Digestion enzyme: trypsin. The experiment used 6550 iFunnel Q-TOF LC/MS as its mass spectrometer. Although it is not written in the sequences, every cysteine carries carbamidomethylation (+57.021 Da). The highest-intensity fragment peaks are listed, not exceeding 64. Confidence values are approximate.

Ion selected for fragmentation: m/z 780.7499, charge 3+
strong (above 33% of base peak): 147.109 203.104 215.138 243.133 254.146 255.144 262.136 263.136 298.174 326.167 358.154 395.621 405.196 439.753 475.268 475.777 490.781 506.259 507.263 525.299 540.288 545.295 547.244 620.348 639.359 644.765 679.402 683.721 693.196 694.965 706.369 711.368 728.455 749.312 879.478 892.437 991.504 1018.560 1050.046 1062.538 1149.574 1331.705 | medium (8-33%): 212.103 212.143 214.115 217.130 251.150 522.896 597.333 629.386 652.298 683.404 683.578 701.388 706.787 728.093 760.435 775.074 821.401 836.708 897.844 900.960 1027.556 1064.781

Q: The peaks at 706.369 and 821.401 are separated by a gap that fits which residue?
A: gap=115.032; residue=aspartate (D); residue mass=115.027

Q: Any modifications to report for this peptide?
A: Negative.

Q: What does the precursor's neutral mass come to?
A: Take the m/z, subtract 1.00728, multiply what remains by 3, and you get 2339.228 Da.

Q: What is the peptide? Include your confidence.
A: IEPLSPELVAAASAVADSLPFDK (prob. 99%)

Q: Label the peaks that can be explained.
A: internal AAA = 214.115 | a2 = 215.138 | b2 = 243.133 | y2 = 262.136 | internal PLS = 298.174 | y4 = 506.259 | y6 = 706.369 | p-NH3+++ = 775.074 | y7 = 821.401 | b8 = 879.478 | y8 = 892.437 | y9 = 991.504 | y10 = 1062.538 | y11 = 1149.574 | b14-H2O = 1331.705

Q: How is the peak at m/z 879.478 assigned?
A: m/z 879.478 is labelled b8, which refers to the first 8 residues (IEPLSPEL), charge 1+.

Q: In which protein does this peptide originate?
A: Small ribosomal subunit protein mS31 (MRPS31, Q92665), residues 148 to 170.